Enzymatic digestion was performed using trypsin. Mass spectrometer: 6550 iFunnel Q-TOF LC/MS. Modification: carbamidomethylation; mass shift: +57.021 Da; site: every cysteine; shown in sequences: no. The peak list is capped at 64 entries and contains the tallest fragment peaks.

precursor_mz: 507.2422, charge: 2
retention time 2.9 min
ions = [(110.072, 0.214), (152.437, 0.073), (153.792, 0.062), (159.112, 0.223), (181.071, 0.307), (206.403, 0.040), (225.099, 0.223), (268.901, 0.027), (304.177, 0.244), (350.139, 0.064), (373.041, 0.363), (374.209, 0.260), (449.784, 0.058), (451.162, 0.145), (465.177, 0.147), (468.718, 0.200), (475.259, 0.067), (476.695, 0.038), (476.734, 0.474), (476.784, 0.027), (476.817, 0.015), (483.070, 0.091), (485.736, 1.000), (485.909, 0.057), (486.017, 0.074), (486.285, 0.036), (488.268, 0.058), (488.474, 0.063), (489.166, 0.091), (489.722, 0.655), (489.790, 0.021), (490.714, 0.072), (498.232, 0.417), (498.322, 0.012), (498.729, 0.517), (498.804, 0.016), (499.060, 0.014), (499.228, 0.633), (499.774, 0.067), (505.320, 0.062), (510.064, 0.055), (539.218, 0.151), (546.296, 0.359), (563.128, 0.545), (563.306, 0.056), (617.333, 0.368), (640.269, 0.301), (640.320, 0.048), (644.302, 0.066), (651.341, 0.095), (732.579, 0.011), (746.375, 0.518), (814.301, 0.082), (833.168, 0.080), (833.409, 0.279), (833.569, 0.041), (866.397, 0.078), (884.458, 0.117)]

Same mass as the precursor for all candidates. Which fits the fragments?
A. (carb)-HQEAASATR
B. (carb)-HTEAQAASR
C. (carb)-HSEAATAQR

C = (carb)-HSEAATAQR. The number of matched b and y ions is 2 for A, 2 for B and 9 for C.

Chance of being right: 0.85
Assignments:
ion	m/z
H immonium	110.072
b1+	181.071
y3+	374.209
y4+	475.259
precursor-H2O++	498.232
precursor-NH3++	498.729
precursor-NH3++ M+1	499.228
b5+	539.218
y5+	546.296
y6+	617.333
b6+	640.269
y7+	746.375
y8+	833.409